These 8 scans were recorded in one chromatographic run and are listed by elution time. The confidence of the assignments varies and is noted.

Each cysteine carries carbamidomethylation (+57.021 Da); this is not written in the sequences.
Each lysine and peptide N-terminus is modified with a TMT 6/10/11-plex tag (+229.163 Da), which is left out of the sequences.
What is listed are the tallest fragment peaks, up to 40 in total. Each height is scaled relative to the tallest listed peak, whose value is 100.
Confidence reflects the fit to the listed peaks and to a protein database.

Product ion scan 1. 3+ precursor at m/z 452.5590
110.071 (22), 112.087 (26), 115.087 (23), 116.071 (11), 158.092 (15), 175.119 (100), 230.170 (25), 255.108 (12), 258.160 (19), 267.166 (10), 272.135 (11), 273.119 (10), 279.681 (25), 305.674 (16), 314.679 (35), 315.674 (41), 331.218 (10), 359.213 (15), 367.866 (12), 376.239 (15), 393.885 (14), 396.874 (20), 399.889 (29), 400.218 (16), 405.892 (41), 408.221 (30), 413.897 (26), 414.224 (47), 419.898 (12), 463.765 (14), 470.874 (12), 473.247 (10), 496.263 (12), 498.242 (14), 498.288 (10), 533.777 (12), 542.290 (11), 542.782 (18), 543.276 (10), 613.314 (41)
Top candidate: ERDLS(ph)RDR
Estimated confidence: 98%
Elemental formula: C48[13C]4H92N18[15N]O21P; Error: -0.4 ppm; Stretches of unproven order: L4-D7
Labelled peaks: immonium R-NH3 112.09, y1-NH3 158.09, y1 175.12, whole tag 230.17, b2++ 258.16, y2-H2O 272.14, y2-NH3 273.12, y5-H3PO4++ 314.68, b3++ 315.67, a1 331.22, b1 359.21, prec-H3PO4+++ 419.90, b2-NH3 498.29, b7-H3PO4++ 542.29, b3-NH3 613.31

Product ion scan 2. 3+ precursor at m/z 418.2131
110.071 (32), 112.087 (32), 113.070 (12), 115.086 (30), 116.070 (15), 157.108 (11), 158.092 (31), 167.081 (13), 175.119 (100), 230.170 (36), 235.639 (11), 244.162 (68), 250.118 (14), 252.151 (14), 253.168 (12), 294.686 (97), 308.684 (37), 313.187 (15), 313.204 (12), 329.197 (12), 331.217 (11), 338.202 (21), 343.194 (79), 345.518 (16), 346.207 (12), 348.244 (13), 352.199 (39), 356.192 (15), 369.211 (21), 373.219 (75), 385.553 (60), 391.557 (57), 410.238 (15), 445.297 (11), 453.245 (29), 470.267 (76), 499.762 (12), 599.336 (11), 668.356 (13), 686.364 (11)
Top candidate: TRES(ph)PPTR
Estimated confidence: 99%
Elemental formula: C46[13C]4H87N15[15N]O19P; Error: -0.1 ppm; Stretches of unproven order: P6-T7
Labelled peaks: immonium R-NH3 112.09, y1-H2O 157.11, y1-NH3 158.09, y1 175.12, whole tag 230.17, y4++ 235.64, b2++ 244.16, b3++ 308.68, b1 331.22, b4-H3PO4++ 343.19, y3-NH3 356.19, y3 373.22, prec-H3PO4+++ 385.55, y4-NH3 453.25, y4 470.27, b3-NH3 599.34

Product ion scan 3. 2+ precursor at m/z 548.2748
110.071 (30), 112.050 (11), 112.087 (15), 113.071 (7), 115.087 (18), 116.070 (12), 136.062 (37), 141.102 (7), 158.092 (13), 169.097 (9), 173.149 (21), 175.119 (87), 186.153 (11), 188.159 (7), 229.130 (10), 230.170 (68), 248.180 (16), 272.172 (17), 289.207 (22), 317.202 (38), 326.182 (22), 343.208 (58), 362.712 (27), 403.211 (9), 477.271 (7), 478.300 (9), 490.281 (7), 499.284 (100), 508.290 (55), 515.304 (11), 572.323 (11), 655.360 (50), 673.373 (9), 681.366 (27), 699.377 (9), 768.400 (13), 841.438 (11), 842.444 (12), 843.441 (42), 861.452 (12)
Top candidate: SPTGT(ph)PAR
Estimated confidence: 99%
Elemental formula: C40[13C]4H76N12[15N]O17P; Error: +2.4 ppm; Stretches of unproven order: P2-T3, P6-A7
Labelled peaks: immonium R-NH3 112.09, int(PA-CO) 141.10, y1-NH3 158.09, int(PA) 169.10, y1 175.12, y2-NH3 229.13, whole tag 230.17, a1 289.21, b1 317.20, y3-NH3 326.18, y3 343.21, prec-H3PO4++ 499.28, b3 515.30, b4 572.32, b5-H3PO4 655.36, y7-H3PO4 681.37

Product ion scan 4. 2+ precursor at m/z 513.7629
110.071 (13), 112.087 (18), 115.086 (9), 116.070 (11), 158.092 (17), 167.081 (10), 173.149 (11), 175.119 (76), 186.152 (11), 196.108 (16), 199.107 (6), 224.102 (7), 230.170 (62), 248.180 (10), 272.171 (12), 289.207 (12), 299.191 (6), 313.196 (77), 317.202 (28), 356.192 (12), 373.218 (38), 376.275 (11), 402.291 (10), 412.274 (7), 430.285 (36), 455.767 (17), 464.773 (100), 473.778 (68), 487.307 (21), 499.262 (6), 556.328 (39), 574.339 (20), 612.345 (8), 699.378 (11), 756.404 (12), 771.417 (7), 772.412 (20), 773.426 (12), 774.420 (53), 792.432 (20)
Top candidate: SLAS(ph)SPR
Estimated confidence: 30%
Runners-up: LSASS(ph)PR, 30%; LSAS(ph)SPR, 10%
Labelled peaks, taking the likeliest candidate: immonium R-NH3 112.09, y1-NH3 158.09, y1 175.12, whole tag 230.17, y2 272.17, a1 289.21, b1 317.20, a2 402.29, b2-H2O 412.27, b2 430.29, prec-H3PO4++ 464.77, y5-H3PO4 499.26, y6-H3PO4 612.35

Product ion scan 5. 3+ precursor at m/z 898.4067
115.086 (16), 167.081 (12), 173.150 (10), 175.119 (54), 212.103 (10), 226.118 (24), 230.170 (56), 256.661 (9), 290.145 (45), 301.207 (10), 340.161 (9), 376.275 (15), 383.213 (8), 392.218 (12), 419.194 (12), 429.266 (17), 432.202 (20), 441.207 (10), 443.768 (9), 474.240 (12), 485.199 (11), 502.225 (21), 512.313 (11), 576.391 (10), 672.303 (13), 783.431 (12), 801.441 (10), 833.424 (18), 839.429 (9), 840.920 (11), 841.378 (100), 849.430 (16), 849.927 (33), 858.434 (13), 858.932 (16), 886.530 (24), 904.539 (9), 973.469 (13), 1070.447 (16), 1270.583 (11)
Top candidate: RGS(ph)TTSIPSPQSDGGDPNQPDDR
Estimated confidence: 65%
Runners-up: RGSTTSIPS(ph)PQSDGGDPNQPDDR, 10%; RGSTTS(ph)IPSPQSDGGDPNQPDDR, 5%
The doubt is over which residue is modified.
Labelled peaks, taking the likeliest candidate: y1 175.12, whole tag 230.17, b3-H3PO4++ 256.66, y2 290.15, int(PNQ) 340.16, b6-H2O++ 441.21, y4-NH3 485.20, y4 502.23, b3-H3PO4 512.31, b6-H3PO4 801.44, y7 841.38, y10 1070.45

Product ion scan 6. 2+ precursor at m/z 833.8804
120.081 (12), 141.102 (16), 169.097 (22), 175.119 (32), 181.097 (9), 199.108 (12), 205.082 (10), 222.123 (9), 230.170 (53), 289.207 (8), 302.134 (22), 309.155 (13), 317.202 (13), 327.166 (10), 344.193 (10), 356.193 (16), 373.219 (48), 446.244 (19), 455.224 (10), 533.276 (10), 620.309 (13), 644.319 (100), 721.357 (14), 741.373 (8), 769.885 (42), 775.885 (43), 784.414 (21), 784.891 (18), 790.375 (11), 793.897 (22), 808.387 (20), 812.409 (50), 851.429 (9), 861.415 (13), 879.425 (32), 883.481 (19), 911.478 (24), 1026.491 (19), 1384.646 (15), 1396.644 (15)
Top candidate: SESSTSAFST(ph)PTR
Estimated confidence: 80%
Runners-up: SESSTSAFS(ph)TPTR, 15%
The doubt is over which residue is modified.
Labelled peaks, taking the likeliest candidate: immonium F 120.08, y1 175.12, whole tag 230.17, a1 289.21, b1 317.20, y3-NH3 356.19, y3 373.22, b2 446.24, b3 533.28, b4 620.31, b5 721.36, prec-H3PO4++ 784.89, b6-H2O 790.38, b6 808.39, a7 851.43, b7-H2O 861.42, b7 879.43, b8 1026.49

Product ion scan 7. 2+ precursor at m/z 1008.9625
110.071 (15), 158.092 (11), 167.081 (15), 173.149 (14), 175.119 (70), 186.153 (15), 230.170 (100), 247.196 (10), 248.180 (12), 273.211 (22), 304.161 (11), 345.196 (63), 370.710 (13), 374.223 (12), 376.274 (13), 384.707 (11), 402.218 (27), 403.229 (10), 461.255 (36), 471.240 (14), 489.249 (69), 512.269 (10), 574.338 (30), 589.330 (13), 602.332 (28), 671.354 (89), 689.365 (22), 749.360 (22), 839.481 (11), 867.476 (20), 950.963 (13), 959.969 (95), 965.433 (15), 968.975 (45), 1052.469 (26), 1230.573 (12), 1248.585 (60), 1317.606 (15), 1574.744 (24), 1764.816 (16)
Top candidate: DGSIS(ph)PVSSECSVVER
Estimated confidence: 98%
Elemental formula: C76[13C]4H135N21[15N]O34PS; Error: +1.5 ppm; Stretches of unproven order: P6-S8, S9-E10, S12-V13
Labelled peaks: y1-NH3 158.09, y1 175.12, whole tag 230.17, y2 304.16, b1 345.20, a2 374.22, b2 402.22, y3 403.23, a3 461.26, b3-H2O 471.24, b3 489.25, a4 574.34, y5 589.33, b4 602.33, b5-H3PO4 671.35, y6 749.36, b7-H3PO4 867.48, prec-H3PO4++ 959.97, y8 965.43, y11-H2O 1230.57, y11 1248.59, y12-H3PO4 1317.61, y15-H3PO4 1574.74

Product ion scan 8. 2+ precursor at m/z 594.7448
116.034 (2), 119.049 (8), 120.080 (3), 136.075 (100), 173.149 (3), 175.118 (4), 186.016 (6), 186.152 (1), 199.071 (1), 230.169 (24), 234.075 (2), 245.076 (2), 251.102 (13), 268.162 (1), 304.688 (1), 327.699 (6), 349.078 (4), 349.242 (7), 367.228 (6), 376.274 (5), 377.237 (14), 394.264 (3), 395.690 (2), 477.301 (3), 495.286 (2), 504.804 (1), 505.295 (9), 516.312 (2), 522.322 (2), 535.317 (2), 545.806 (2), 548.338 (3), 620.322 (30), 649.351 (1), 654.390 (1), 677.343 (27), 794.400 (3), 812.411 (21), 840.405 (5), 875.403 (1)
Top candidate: FQDGYYS(ph)
Estimated confidence: 99%
Elemental formula: C49[13C]4H71N9[15N]O19P; Error: +1.0 ppm; Stretches of unproven order: none
Labelled peaks: immonium F 120.08, immonium Y 136.08, y1 186.02, whole tag 230.17, y2-H3PO4 251.10, y2 349.08, a1 349.24, b1 377.24, a2 477.30, b2 505.30, b3 620.32, a4 649.35, b4 677.34, a5 812.41, b5 840.41

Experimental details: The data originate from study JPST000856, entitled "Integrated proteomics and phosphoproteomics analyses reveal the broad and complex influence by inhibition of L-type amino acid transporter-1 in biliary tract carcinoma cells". Sample origin: Homo sapiens. Protein cleavage by trypsin. Acquisition instrument: Q Exactive.